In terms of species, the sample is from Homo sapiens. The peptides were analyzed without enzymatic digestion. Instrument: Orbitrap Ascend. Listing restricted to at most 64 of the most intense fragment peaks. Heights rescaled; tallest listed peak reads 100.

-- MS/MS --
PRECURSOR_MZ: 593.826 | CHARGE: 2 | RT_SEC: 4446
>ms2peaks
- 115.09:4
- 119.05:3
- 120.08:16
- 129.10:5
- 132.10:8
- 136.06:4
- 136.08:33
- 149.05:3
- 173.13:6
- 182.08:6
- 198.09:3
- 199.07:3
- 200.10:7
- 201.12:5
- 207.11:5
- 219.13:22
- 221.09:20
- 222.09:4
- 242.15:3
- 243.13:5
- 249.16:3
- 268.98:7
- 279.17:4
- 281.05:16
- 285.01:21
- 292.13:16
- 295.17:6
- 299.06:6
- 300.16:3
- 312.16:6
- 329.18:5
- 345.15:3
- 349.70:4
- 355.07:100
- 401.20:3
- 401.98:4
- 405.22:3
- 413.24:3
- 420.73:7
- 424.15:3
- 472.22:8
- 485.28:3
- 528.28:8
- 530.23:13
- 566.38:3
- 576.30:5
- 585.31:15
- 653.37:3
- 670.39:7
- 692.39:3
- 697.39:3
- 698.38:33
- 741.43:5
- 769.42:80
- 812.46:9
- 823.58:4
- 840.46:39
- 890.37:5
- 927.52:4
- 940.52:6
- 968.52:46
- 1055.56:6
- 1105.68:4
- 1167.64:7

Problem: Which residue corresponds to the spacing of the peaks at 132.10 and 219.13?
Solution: Gap 87.03: serine (S), residue mass 87.03.

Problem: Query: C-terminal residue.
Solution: Leucine or isoleucine (L/I)

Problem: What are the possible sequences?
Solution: READLLAAQSL
Reliability: 0.99
Other possibilities: none in contention

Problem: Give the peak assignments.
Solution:
* 132.10 = y1+
* 200.10 = int(AQ)
* 201.12 = y2-H2O+
* 219.13 = y2+
* 300.16 = int(ADL)
* 329.18 = y3-H2O+
* 349.70 = b6++
* 401.20 = y4-NH3+
* 413.24 = int(ADLL)
* 420.73 = b8++
* 472.22 = b4+
* 528.28 = b10++
* 670.39 = a6+
* 698.38 = b6+
* 741.43 = a7+
* 769.42 = b7+
* 812.46 = a8+
* 840.46 = b8+
* 940.52 = a9+
* 968.52 = b9+